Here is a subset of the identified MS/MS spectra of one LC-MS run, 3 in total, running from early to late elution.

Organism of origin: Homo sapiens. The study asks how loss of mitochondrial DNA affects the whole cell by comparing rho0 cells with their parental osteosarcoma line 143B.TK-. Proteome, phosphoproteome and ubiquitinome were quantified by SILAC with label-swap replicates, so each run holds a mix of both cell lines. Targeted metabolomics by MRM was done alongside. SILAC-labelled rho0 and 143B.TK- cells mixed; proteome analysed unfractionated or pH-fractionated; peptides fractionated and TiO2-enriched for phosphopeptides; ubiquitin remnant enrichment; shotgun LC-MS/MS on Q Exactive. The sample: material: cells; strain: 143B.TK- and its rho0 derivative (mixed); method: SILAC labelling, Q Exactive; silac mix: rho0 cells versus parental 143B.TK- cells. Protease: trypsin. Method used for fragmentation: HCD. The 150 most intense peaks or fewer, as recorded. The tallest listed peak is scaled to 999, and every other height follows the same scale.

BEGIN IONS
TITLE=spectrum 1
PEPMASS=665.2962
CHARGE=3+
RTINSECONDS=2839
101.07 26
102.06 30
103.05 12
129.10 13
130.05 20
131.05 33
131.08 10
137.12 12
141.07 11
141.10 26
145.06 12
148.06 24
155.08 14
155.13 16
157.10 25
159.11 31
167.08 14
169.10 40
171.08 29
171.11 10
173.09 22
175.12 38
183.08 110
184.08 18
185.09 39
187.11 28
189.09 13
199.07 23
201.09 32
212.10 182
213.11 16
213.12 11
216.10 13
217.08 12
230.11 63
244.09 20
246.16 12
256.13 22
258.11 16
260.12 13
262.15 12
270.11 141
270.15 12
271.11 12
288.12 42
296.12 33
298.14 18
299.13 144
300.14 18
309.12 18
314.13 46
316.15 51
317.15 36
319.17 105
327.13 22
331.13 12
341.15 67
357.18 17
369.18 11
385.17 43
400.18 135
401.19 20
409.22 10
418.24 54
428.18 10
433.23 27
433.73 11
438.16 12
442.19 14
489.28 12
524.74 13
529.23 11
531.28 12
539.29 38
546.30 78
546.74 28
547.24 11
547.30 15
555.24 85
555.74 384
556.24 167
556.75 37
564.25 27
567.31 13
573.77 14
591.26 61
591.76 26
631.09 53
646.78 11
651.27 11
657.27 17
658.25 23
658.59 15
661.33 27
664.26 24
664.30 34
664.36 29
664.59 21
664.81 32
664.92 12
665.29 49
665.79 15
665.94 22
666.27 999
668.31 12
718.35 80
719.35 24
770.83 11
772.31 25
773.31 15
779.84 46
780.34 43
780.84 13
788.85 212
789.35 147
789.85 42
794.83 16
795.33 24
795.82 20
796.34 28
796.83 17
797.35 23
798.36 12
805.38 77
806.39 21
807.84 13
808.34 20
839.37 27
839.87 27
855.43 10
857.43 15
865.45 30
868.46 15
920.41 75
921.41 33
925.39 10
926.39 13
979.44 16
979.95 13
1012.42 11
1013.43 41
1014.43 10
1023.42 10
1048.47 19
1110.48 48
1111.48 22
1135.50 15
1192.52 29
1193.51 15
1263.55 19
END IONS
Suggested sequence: (+43.01)-SVSTPSEAGSQDSGDGAVGSR
Posterior probability: 99%
Assigned peaks: Q immonium (101.07), E immonium (102.06), a1 (103.05), b1 (131.05), y1 (175.12), b2-18 (212.10), b2-18 iso1 (213.11), int. AGS (216.10), b2 (230.11), int. DGA (244.09), int. EAG (258.11), y2 (262.15), int. SEA-18 (270.11), int. SEA-18 iso1 (271.11), int. SEA (288.12), int. PSE-18 (296.12), b3-18 (299.13), b3-18 iso1 (300.14), int. PSE (314.13), b3 (317.15), y3 (319.17), int. SQD (331.13), int. PSEA (385.17), b4-18 (400.18), b4-18 iso1 (401.19), y4 (418.24), int. PSEAG (442.19), y5 (489.28), y11^2 (524.74), int. PSEAGS (529.23), y6 (546.30), y6 iso1 (547.30), y7 (661.33), precursor^3 (665.29), y8 (718.35), y8 iso1 (719.35), y17-18^2 (779.84), y17-18^2 iso1 (780.34), y17-18^2 iso2 (780.84), y17^2 (788.85), y17^2 iso1 (789.35), y17^2 iso2 (789.85), y9 (805.38), y9 iso1 (806.39), y18^2 (839.37), y18^2 iso1 (839.87), y10 (920.41), y10 iso1 (921.41), y11 (1048.47), y12 (1135.50), y13 (1192.52), y13 iso1 (1193.51), y14 (1263.55)

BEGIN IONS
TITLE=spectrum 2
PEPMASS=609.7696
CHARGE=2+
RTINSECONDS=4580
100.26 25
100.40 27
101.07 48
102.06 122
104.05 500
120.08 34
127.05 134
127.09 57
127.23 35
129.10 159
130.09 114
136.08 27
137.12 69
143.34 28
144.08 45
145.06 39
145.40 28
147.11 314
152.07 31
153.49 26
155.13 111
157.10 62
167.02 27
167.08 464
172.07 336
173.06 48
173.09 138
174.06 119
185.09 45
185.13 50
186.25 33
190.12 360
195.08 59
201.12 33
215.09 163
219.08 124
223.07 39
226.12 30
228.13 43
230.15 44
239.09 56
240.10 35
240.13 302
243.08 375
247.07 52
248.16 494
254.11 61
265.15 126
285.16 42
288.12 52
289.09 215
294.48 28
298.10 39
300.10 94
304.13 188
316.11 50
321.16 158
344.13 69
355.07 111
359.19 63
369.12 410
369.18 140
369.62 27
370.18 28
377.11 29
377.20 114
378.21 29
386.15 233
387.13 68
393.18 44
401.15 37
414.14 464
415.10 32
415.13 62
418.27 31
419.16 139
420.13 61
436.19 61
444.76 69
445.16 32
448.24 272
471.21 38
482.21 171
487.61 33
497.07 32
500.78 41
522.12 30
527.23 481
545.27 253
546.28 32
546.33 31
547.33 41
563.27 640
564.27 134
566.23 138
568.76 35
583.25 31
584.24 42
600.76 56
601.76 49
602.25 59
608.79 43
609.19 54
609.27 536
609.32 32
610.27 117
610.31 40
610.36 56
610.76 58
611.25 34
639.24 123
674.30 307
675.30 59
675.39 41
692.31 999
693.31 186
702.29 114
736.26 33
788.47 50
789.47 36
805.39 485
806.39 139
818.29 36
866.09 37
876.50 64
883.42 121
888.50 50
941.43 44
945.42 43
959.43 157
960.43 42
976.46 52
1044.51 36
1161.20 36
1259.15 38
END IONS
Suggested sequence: (-17.03)-QMGNLEDAETK
Posterior probability: 99%
Assigned peaks: Q immonium (101.07), E immonium (102.06), M immonium (104.05), y1-18 (129.10), y1-17 (130.09), int. GN-28 (144.08), y1 (147.11), int. GN (172.07), a2 (215.09), int. NL (228.13), y2-18 (230.15), b2 (243.08), y2 (248.16), int. GNL (285.16), int. EDA-18 (298.10), b3 (300.10), int. EDA (316.11), y3-18 (359.19), y3 (377.20), y3 iso1 (378.21), a4 (386.15), b4 (414.14), int. EDAE (445.16), y4 (448.24), b5 (527.23), y5 (563.27), y5 iso1 (564.27), precursor-18^2 (600.76), b6-17 (639.24), y6-18 (674.30), y6-18 iso1 (675.30), y6 (692.31), y6 iso1 (693.31), y7 (805.39), y7 iso1 (806.39), y9-17 (959.43), y9-17 iso1 (960.43), y9 (976.46)

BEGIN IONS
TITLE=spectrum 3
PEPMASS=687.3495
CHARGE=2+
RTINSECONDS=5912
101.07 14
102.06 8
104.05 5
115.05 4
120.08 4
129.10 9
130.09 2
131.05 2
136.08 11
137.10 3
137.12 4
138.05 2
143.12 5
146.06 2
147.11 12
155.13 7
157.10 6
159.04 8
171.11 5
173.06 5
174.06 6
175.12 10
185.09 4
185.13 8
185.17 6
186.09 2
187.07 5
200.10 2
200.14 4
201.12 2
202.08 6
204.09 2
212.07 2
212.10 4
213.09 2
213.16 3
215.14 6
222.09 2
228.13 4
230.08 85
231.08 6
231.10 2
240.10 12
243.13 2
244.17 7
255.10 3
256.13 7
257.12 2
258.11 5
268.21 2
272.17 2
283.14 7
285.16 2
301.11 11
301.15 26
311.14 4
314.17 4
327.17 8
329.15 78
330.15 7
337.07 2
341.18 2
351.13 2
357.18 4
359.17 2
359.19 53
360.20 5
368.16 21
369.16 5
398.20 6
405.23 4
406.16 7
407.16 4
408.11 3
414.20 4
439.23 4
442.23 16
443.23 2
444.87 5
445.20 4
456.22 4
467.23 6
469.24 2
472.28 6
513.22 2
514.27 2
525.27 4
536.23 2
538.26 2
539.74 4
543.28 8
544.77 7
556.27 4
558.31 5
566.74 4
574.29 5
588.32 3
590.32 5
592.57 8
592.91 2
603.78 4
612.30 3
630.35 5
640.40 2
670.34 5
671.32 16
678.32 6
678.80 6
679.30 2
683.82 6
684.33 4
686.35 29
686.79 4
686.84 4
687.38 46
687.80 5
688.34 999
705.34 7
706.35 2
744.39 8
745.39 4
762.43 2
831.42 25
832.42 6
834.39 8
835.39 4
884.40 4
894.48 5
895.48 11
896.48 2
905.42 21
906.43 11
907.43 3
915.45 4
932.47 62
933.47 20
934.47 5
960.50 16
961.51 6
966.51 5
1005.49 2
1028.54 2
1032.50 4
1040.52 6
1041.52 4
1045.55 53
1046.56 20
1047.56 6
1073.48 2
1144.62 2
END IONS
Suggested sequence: (+43.01)-DAVITSNGTLPDK
Posterior probability: 99%
Assigned peaks: y1-18 (129.10), y1-17 (130.09), a1 (131.05), int. AV-28 (143.12), y1 (147.11), b1 (159.04), int. AV (171.11), int. PD-28 (185.09), int. VI-28 (185.17), a2 (202.08), b2-18 (212.07), int. PD (213.09), int. VI (213.16), int. IT (215.14), b2 (230.08), b2 iso1 (231.08), a3 (301.15), b3-18 (311.14), b3 (329.15), b3 iso1 (330.15), y3-18 (341.18), y3 (359.19), y3 iso1 (360.20), b4 (442.23), b4 iso1 (443.23), y4 (472.28), y10-18^2 (514.27), b5-18 (525.27), b5 (543.28), b6-18 (612.30), y6 (630.35), y7 (744.39), y7 iso1 (745.39), y8 (831.42), y8 iso1 (832.42), b9-18 (884.40), y9-17 (915.45), y9 (932.47), y9 iso1 (933.47), y9 iso2 (934.47), y10 (1045.55), y10 iso1 (1046.56), y10 iso2 (1047.56), y11 (1144.62)